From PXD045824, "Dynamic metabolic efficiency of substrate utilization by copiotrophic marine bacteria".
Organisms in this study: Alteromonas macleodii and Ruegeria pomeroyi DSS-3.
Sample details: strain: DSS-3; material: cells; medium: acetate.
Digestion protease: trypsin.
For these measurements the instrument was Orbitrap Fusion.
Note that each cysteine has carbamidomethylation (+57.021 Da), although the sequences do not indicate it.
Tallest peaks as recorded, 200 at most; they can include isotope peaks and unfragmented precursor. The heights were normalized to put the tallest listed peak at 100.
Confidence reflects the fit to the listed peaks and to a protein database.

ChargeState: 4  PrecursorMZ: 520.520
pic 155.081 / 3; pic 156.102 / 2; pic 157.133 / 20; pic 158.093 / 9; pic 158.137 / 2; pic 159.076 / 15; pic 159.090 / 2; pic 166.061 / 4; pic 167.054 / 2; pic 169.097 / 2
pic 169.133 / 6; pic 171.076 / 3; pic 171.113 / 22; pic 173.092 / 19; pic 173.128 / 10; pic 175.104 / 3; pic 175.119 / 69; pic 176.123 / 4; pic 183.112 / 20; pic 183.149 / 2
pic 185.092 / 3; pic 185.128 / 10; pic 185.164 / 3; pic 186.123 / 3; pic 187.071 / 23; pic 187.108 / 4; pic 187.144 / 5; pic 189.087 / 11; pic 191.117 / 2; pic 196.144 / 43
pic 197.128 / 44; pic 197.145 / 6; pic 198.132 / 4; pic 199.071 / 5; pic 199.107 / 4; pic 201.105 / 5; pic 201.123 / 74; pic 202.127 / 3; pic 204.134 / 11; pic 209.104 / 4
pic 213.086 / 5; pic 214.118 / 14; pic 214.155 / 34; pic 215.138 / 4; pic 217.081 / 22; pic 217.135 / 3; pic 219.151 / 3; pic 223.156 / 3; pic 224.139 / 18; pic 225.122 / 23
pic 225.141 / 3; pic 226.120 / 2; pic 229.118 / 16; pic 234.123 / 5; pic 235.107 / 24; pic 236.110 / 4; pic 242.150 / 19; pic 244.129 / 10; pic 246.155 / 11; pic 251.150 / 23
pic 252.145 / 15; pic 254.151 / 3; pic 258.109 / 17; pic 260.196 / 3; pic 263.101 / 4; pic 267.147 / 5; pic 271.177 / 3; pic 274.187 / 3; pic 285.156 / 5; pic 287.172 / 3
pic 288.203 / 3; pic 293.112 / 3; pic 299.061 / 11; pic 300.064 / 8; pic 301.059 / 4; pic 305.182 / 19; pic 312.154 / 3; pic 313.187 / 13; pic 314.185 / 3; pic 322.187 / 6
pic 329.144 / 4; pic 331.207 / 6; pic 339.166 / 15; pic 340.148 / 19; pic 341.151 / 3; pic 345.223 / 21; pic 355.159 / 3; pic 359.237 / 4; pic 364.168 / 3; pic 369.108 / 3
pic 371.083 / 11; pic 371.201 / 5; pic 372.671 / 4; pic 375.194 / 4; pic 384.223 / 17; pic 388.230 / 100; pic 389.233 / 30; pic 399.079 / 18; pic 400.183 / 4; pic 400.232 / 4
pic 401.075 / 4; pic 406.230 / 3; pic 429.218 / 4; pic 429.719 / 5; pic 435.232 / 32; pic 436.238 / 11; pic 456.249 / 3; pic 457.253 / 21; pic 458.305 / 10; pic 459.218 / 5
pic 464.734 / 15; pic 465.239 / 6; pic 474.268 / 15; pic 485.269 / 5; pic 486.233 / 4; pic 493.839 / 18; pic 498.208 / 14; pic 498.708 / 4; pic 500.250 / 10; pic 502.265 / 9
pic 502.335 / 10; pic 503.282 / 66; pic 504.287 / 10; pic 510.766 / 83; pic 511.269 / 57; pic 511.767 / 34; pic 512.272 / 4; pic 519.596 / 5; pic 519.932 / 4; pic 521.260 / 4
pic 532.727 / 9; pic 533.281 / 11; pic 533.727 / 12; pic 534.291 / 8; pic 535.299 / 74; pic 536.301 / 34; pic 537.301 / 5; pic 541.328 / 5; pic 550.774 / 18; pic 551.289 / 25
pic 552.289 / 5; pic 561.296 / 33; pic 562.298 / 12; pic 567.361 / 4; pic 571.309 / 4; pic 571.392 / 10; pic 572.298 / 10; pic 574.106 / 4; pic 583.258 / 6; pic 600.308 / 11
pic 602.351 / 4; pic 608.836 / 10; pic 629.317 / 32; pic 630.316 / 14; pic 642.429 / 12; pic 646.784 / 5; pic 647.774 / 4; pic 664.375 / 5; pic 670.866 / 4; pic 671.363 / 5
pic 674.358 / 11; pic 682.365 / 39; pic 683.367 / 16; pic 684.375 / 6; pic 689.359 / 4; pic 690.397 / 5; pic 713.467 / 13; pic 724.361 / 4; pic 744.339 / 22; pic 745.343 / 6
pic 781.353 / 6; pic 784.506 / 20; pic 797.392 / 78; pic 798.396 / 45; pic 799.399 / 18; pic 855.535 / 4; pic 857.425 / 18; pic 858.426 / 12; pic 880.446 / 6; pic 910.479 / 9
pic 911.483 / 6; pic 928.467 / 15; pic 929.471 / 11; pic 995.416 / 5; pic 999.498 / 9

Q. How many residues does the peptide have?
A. 20 amino acid residues.

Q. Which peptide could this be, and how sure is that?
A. IHAAGTLSEVTAALDGHPYR
P(correct): 99%

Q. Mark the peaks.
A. y1-NH3 = 158.093 | y1 = 175.119 | y1+i = 176.123 | a2 = 223.156 | b2 = 251.150 | b6-H2O²⁺ = 267.147 | b3 = 322.187 | y6²⁺ = 372.671 | y7²⁺ = 429.218 | y3 = 435.232 | y3+i = 436.238 | y8²⁺ = 464.734 | y8²⁺+i = 465.239 | y9²⁺ = 500.250 | b6-H2O = 533.281 | y10²⁺ = 550.774 | b6 = 551.289 | b6+i = 552.289 | y4 = 572.298 | y11²⁺ = 600.308 | y5 = 629.317 | y5+i = 630.316 | b7 = 664.375 | y6 = 744.339 | y6+i = 745.343 | y7 = 857.425 | y7+i = 858.426 | b9 = 880.446 | y8 = 928.467 | y8+i = 929.471 | y9 = 999.498
Likely interfering peptide: QLDFFGGVR [z=2] - b2 = 242.150 | y2 = 274.187 | y3 = 331.207 | y4 = 388.230 | y5 = 535.299 | y6 = 682.365 | y7 = 797.392 | y8 = 910.479